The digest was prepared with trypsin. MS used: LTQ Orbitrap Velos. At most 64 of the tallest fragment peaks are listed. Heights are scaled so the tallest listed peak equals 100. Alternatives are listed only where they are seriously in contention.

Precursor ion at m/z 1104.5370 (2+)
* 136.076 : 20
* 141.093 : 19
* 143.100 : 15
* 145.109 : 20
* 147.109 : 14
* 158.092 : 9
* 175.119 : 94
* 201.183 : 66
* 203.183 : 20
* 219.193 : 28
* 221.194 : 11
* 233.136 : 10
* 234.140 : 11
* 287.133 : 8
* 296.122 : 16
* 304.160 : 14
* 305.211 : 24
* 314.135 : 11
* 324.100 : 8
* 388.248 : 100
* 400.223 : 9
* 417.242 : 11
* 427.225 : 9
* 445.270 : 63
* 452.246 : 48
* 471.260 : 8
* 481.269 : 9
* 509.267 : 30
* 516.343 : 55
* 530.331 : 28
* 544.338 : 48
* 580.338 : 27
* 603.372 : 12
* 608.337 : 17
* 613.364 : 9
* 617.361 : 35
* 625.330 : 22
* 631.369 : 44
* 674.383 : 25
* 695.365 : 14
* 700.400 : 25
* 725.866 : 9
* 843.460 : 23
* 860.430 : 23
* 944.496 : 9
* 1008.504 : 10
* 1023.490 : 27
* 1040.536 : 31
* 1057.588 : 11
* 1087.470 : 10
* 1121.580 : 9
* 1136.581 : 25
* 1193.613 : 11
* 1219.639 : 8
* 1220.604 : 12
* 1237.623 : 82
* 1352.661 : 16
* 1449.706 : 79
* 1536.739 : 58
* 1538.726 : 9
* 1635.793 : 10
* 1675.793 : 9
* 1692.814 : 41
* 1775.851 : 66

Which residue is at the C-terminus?
R = arginine.

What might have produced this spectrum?
[iTRAQ8plex]-M[Oxidation]GVSPDTLYC[Carbamidomethyl]M[Oxidation]SLLER
Chance of being right: 99%

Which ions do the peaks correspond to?
136.08 (immonium Y), 158.09 (y1-NH3), 175.12 (y1), 287.13 (y2-NH3), 296.12 (int(PDT-H2O)), 304.16 (y2), 305.21 (tag ion), 314.14 (int(PDT)), 400.22 (y3-NH3), 417.24 (y3), 445.27 (b2-CH4SO), 452.25 (b1), 481.27 (a2), 509.27 (b2), 530.33 (y4), 544.34 (b3-CH4SO), 580.34 (a3), 608.34 (b3), 617.36 (y5), 631.37 (b4-CH4SO), 695.37 (b4), 700.40 (y6-CH4SO), 860.43 (y7-CH4SO), 944.50 (b7-CH4SO), 1008.50 (b7), 1023.49 (y8-CH4SO), 1087.47 (y8), 1121.58 (b8), 1136.58 (y9-CH4SO), 1237.62 (y10-CH4SO), 1449.71 (y12-CH4SO), 1536.74 (y13-CH4SO), 1635.79 (y14-CH4SO), 1692.81 (y15-CH4SO)

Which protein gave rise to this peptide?
Aminotransferase class I/classII large domain-containing protein (PHATRDRAFT_34010, B7FUH0), residues 410 to 425.

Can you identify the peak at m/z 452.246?
Ion b1 is the peak at m/z 452.246: the first residue (M), charge 1+.

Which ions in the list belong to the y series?
y1, y2, y3, y4, y5 and y8.